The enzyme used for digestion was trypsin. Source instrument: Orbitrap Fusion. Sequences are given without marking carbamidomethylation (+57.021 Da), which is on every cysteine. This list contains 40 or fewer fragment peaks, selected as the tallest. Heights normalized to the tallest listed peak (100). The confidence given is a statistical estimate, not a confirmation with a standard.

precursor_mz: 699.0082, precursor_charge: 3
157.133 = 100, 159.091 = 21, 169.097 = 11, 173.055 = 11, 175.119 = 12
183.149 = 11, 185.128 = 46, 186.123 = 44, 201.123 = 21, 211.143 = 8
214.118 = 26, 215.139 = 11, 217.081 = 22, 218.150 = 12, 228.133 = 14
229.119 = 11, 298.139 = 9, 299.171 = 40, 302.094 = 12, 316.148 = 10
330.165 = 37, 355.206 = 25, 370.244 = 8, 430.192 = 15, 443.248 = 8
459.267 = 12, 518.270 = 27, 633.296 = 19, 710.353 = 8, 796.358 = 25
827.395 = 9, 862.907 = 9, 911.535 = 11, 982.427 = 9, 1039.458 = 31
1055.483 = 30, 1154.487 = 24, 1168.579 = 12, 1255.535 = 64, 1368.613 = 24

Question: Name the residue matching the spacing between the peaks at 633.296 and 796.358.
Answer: Subtraction gives 163.062, which matches the residue mass of tyrosine (Y) (163.063).

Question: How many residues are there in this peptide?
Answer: Its length is 18 residues.

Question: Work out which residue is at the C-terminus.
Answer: The residue is lysine (K).

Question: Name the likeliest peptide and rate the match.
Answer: ALNVTDIITDGWYDYHAK - 0.99

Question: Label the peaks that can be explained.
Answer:
  218.150 y2
  355.206 y3
  518.270 y4
  633.296 y5
  796.358 y6
  982.427 y7
  1039.458 y8
  1154.487 y9
  1255.535 y10
  1368.613 y11
  185.128 b2
  299.171 b3
  201.123 y2-NH3
  157.133 a2
  173.055 DG internal
  186.123 NV-CO internal
  214.118 NV internal
  215.139 IT internal
  217.081 TD internal
  228.133 LN internal
  229.119 DI internal
  298.139 VTD-H2O internal
  316.148 VTD internal
  330.165 TDI internal
  430.192 NVTD internal
  443.248 TDII internal
  159.091 W immonium

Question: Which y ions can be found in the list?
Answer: y2, y3, y4, y5, y6, y7, y8, y9, y10 and y11.